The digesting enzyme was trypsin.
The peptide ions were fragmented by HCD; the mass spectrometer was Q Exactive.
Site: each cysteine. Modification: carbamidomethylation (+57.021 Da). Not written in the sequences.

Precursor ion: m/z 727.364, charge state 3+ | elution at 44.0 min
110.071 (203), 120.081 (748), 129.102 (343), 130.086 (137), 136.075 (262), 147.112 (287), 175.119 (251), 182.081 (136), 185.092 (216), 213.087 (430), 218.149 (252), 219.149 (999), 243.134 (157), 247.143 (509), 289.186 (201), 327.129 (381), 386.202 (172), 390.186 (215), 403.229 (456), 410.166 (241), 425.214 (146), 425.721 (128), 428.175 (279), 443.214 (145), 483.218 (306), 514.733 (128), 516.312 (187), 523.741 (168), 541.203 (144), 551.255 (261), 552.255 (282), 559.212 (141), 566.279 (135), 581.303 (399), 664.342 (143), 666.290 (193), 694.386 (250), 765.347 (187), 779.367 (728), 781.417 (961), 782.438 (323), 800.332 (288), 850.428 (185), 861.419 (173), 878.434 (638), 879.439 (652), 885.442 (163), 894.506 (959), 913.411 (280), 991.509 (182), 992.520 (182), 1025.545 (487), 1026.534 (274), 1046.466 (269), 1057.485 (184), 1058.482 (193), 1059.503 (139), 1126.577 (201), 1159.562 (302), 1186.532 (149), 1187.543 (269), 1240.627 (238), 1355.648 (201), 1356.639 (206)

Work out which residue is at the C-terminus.
R = arginine.

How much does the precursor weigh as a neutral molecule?
2179.070 Da, the result of (m/z minus 1.00728) times 3.

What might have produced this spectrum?
DAGTVGARPDNTMLSLGVSYR, almost certain, 99%

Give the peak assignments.
mz,ion
136.075,Y immonium
175.119,y1
327.129,b4-18
425.214,y3
428.175,PDNT internal
483.218,b6-18
581.303,y5
694.386,y6
781.417,y7
878.434,b18^2
894.506,y8
1025.545,y9
1126.577,y10
1240.627,y11
1355.648,y12